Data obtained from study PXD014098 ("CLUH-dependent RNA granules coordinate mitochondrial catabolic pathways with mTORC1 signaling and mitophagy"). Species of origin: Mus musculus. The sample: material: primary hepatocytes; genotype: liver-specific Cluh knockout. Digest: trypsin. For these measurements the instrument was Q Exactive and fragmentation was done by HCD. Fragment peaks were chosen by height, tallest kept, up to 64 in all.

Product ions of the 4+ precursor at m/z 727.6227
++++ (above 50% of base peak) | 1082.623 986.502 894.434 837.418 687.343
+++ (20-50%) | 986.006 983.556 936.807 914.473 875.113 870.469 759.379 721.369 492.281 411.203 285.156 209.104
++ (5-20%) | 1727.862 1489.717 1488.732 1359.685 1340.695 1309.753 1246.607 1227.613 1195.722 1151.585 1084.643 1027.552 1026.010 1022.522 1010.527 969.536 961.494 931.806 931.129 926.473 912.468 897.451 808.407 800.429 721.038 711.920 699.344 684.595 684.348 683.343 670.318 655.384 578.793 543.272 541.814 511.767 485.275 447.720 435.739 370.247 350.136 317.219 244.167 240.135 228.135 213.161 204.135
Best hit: VGQISFDLPRQGDMVLEKPYSEATAR
P(correct): 0.90
Other possibilities: none
Elemental formula: C127H203N35O41S
Monoisotopic mass: 2906.4596 Da
Error: +0.7 ppm
Share of listed intensity explained: 35%
Bonds covered: 9 of 25
Source protein: Mitochondrial inner membrane m-AAA protease component AFG3L2 (Afg3l2, Q8JZQ2)
Neutral mass: 2906.462 Da
Order not shown by the fragments: G2-Q3, P9-E17, P19-R26
Matched peaks: 894.434 = y8 | 837.418 = y22^3 | 285.156 = b3 | 875.113 = y23^3 | 759.379 = y20^3 | 936.807 = y25^3 | 721.369 = y19^3 isotope | 511.767 = y9^2 | 808.407 = y21^3 | 721.038 = y19^3 | 447.720 = y8^2 | 1022.522 = y9 | 683.343 = y18^3 | 350.136 = internal-SFD | 1246.607 = y22-18^2 | 485.275 = b5